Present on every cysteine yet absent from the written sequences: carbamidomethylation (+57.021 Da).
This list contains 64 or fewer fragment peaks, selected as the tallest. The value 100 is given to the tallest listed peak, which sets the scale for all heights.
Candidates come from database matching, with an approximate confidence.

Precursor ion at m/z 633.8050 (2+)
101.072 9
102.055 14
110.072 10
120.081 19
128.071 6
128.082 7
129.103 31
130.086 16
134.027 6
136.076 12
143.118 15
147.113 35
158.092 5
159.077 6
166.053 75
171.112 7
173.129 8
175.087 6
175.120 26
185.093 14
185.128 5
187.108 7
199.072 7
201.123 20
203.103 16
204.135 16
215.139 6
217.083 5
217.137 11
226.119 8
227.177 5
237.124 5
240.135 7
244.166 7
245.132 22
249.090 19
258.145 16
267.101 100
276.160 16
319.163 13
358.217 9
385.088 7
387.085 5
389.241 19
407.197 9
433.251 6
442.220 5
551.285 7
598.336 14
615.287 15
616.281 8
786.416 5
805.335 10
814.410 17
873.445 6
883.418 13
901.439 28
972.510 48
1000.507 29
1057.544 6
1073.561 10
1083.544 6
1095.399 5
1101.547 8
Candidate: RQLAESESVTM[+15.9949] (0.99)
Modifications: oxidation on M11
Theoretical neutral mass: 1265.5922 Da
Precursor error: +2.6 ppm
Intensity explained: 46%
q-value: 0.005
Source protein: Paramyosin (unc-15, P10567)
Position in protein: 808-818
Protein's organism: Caenorhabditis elegans
Observed mass: 1265.595 Da
Order not shown by the fragments: R1-E5, S6-E7
Annotation:
- y1, 166.053
- y2, 267.101
- b5, 598.336
- b7, 814.410
- b8, 901.439
- b9, 1000.507
- b10, 1101.547
- b10^2, 551.285
- y2-64, 203.103
- y2-18, 249.090
- b8-18, 883.418
- b8-18^2, 442.220
- b10-18, 1083.544
- a7, 786.416
- a8, 873.445
- a9, 972.510
- a10, 1073.561
- imm. Q, 101.072
- imm. E, 102.055

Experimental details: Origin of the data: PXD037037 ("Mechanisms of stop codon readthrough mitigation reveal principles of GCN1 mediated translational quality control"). Species listed for the study: Caenorhabditis elegans and Homo sapiens. Digest: trypsin. Peptides were fragmented with HCD and the spectra were recorded on Q Exactive HF.